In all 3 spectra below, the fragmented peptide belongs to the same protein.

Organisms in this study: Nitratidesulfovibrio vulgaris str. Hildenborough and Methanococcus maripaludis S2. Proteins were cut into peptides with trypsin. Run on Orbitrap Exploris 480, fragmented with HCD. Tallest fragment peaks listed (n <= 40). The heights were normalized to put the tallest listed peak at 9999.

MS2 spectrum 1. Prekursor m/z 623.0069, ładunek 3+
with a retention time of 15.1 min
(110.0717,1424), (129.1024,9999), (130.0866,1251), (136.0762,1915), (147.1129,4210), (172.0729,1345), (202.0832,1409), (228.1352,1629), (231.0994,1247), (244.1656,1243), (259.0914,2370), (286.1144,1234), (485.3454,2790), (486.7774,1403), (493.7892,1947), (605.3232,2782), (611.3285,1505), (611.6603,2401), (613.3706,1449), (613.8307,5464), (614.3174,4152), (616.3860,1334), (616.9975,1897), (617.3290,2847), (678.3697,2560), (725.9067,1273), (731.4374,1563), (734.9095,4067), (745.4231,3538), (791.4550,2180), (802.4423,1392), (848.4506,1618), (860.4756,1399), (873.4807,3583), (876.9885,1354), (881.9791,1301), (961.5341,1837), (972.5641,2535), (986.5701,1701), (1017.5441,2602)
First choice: NGNIIKEHTEILRSDK
P(correct): 0.99
Could also be: none
Matched peaks:
immonium H	110.07
y(1)-H2O	129.10
y(1)-NH3	130.09
y(1)	147.11
b(2)	172.07
b(3)	286.11
y(10)-H2O++	605.32
y(10)++	614.32
precursor-H2O+++	617.00
precursor-NH3+++	617.33
y(11)++	678.37
y(12)-H2O++	725.91
y(6)	731.44
y(12)++	734.91
y(13)++	791.46
y(7)	860.48
y(15)++	876.99
y(8)	961.53

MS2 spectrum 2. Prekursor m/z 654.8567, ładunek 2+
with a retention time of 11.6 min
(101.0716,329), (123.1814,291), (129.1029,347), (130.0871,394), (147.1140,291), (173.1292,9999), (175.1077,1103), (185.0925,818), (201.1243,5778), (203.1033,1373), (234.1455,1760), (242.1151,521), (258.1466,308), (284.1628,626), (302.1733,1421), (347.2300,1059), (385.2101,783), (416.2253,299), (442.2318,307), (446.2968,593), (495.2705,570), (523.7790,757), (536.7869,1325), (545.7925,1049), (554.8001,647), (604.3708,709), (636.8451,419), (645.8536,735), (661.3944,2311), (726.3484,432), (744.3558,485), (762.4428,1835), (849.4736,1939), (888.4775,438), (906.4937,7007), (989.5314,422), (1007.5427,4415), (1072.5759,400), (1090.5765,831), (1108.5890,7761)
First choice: TVTTGSTGGTVISK
P(correct): 0.99
Could also be: none
Matched peaks:
y(1)-H2O	129.10
y(1)-NH3	130.09
y(1)	147.11
a(2)	173.13
int(TT-CO)	175.11
int(TT-H2O)	185.09
b(2)	201.12
int(TT)	203.10
y(2)	234.15
int(GTV)	258.15
b(3)-H2O	284.16
b(3)	302.17
y(3)	347.23
b(4)-H2O	385.21
b(5)-H2O	442.23
y(4)	446.30
y(11)-H2O++	495.27
y(12)-H2O++	545.79
y(12)++	554.80
y(6)	604.37
precursor-H2O++	645.85
y(7)	661.39
b(9)-H2O	744.36
y(8)	762.44
y(9)	849.47
y(10)-H2O	888.48
y(10)	906.49
y(11)-H2O	989.53
y(11)	1007.54
y(12)-H2O	1090.58
y(12)	1108.59

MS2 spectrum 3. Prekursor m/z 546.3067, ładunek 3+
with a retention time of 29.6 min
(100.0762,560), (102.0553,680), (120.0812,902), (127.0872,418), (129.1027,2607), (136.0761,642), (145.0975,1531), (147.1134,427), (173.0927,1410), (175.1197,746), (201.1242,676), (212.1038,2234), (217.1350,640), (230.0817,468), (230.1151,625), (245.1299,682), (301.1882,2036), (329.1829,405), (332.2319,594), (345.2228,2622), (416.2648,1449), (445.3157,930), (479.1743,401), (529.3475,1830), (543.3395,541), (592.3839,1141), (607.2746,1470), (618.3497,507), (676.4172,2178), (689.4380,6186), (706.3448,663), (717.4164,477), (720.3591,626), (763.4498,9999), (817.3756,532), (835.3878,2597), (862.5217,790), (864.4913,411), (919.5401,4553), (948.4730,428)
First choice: DLKEGYEIPFLGKK
P(correct): 0.99
Could also be: none
Matched peaks:
immonium E	102.06
immonium F	120.08
y(1)-H2O	129.10
immonium Y	136.08
y(1)	147.11
a(2)	201.12
y(3)	332.23
y(6)++	345.22
y(4)	445.32
y(5)	592.38
y(6)	689.44
b(6)	706.34
b(7)-H2O	817.38
b(7)	835.39
b(8)	948.47
Probable co-eluting peptide: ATGVSFIQLR (2+, m/z 546.32): b(2) 173.09, y(1) 175.12, b(3) 230.12, b(4) 329.18, y(3) 416.26, y(4) 529.35, y(5) 676.42, y(6) 763.45, y(7) 862.52, y(8) 919.54

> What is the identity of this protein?
S-layer protein (TIGR01564 family) (MMP0569, Q6LZQ5, Methanococcus maripaludis).

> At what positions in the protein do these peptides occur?
DLKEGYEIPFLGKK (223-236), NGNIIKEHTEILRSDK (294-309), TVTTGSTGGTVISK (428-441).

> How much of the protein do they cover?
In residues: 44 of 528, or 8%.